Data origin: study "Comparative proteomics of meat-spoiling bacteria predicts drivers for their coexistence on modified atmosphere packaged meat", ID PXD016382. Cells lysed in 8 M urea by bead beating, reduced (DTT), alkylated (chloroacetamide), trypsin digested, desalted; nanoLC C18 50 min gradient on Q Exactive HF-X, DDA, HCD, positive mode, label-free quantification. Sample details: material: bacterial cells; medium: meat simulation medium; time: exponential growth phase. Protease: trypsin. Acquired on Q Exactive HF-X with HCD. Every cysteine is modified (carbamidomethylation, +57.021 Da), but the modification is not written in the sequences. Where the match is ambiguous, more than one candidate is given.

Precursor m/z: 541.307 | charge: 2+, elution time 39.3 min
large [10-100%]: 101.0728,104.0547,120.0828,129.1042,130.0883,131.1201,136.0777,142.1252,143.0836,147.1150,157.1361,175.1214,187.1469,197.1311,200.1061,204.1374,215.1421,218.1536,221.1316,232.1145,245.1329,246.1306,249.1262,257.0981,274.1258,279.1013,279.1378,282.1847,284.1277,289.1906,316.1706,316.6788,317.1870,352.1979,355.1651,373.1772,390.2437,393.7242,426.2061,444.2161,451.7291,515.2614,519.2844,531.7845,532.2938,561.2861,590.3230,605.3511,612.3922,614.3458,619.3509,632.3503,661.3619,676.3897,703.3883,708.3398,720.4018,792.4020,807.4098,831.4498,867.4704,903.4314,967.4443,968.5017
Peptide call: LTFTGSTAVGK
Conf.: very strong
Mods: none
Monoisotopic mass: 1080.5815 Da
Cleavages seen: 5 of 10
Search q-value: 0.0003
Precursor neutral mass: 1080.599 Da
Residues the ladder does not order: L1-T2, G5-V9
Identified fragments:
147.1150: y1
204.1374: y2
619.3509: y7
720.4018: y8
867.4704: y9
215.1421: b2
129.1042: y1-18
130.0883: y1-17
197.1311: b2-18
187.1469: a2
120.0828: imm(F)